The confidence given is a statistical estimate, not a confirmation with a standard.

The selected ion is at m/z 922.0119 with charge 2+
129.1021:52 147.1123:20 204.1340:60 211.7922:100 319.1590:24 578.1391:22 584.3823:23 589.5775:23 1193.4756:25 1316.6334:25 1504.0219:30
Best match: KQELLQSLEVGSVLDGK (low)
Fragment ions: 129.1021 [y1-H2O] | 147.1123 [y1] | 204.1340 [y2] | 319.1590 [y3]

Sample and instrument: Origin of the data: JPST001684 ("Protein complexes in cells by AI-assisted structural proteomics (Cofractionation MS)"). Species: Bacillus subtilis subsp. subtilis str. 168. Sample details: strain: 168. Enzyme: trypsin. The spectra were recorded on Q Exactive.